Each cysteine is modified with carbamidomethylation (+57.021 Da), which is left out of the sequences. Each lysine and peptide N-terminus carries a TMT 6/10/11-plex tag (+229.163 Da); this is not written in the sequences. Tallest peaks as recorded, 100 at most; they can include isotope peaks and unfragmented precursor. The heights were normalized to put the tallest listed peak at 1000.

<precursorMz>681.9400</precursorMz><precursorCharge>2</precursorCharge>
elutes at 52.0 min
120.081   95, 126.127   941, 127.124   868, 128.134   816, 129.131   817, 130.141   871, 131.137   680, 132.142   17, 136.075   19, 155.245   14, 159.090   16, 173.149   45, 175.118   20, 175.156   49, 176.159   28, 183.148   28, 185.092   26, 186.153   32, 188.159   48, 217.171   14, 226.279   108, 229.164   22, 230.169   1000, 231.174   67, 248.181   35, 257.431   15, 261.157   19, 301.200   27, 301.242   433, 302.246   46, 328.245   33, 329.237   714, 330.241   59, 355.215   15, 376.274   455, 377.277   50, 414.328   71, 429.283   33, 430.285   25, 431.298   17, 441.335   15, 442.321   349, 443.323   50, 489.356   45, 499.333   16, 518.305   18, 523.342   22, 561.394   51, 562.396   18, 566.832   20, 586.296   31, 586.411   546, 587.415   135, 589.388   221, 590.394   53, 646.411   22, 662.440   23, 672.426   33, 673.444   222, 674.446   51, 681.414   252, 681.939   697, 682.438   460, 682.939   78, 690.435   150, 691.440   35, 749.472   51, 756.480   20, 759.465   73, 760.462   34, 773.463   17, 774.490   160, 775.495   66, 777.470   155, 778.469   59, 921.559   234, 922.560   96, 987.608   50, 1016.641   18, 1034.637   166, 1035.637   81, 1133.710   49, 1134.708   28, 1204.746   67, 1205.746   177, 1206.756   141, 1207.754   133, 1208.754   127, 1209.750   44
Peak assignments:
- Imm-F, 120.081
- tag reporter, 126.127
- tag reporter, 127.124
- tag reporter, 128.134
- tag reporter, 129.131
- tag reporter, 130.141
- tag reporter, 131.137
- tag reporter iso1, 132.142
- SP internal, 185.092
- whole tag, 230.169
- whole tag iso1, 231.174
- IF internal, 261.157
- a1+, 301.242
- a1+ iso1, 302.246
- b1+, 329.237
- b1+ iso1, 330.241
- y1+, 376.274
- y1+ iso1, 377.277
- a2+, 414.328
- b2+, 442.321
- b2+ iso1, 443.323
- y2+, 489.356
- a3+, 561.394
- a3+ iso1, 562.396
- y3+, 586.411
- y3+ iso1, 587.415
- b3+, 589.388
- b3+ iso1, 590.394
- a4+, 662.440
- b4-H2O+, 672.426
- y4+, 673.444
- y4+ iso1, 674.446
- precursor++, 681.939
- precursor++ iso1, 682.438
- precursor++ iso2, 682.939
- b4+, 690.435
- b4+ iso1, 691.440
- a5+, 749.472
- y5-H2O+, 756.480
- b5-H2O+, 759.465
- b5-H2O+ iso1, 760.462
- y5+, 774.490
- y5+ iso1, 775.495
- b5+, 777.470
- b5+ iso1, 778.469
- y6+, 921.559
- y6+ iso1, 922.560
- b7+, 987.608
- y7-H2O+, 1016.641
- y7+, 1034.637
- y7+ iso1, 1035.637
Interpretation: VIFTSPIK, 0.99
PTMs: only the fixed ones | Molecular formula: C60[13C]8H113N11[15N]2O15 | Calculated monoisotopic mass: 1361.8688 Da | Precursor error: -2.5 ppm | Backbone bonds with an ion: 7 of 7 | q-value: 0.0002 | Taxon: Homo sapiens | Residues the ladder does not order: none

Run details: Source species: Homo sapiens. Sample details: strain: SaOS-2; material: osteosarcoma cells; tmt mix: MST4 overexpression and empty vector control, three replicates each. Enzymatic digestion was performed using trypsin. Mass spectrometer: Orbitrap Fusion. Fragmentation method: HCD.